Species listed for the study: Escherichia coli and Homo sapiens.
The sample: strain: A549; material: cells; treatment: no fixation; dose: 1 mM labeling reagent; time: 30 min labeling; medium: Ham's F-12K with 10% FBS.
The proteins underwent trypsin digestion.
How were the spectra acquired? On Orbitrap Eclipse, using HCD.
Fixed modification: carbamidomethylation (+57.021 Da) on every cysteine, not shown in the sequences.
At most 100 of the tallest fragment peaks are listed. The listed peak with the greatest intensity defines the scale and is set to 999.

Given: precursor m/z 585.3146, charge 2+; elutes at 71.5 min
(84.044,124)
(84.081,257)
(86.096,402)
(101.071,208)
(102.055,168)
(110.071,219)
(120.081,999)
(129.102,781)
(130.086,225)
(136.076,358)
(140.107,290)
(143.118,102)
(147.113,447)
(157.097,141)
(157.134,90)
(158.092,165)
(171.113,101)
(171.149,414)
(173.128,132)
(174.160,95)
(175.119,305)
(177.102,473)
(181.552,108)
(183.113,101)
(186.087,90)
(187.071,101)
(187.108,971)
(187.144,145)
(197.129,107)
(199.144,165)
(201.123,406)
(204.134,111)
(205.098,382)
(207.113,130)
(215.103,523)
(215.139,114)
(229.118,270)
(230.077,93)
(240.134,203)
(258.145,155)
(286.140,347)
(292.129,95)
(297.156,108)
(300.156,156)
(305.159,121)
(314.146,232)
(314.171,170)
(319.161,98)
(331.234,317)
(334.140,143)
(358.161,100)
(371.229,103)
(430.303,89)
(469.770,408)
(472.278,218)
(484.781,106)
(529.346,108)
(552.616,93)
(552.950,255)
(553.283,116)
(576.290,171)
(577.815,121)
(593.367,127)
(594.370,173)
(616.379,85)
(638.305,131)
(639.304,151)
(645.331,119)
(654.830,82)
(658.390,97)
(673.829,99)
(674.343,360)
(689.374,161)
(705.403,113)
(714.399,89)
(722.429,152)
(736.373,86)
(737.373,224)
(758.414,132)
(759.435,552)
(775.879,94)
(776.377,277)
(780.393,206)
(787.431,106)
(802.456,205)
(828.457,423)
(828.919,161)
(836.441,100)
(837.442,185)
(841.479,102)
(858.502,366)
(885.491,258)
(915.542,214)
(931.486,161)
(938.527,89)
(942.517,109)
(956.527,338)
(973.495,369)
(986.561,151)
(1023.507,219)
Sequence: DVAYQYVK[+56.0262]K
Match confidence: 0.75
Identified fragments:
84.044,immonium Q-NH3
84.081,immonium K-NH3
101.071,immonium Q
129.102,y1-H2O
130.086,y1-NH3
136.076,immonium Y
147.113,y1
187.108,a2
215.103,b2
258.145,a3
286.140,b3
331.234,y2
430.303,y3
593.367,y4
1023.507,b8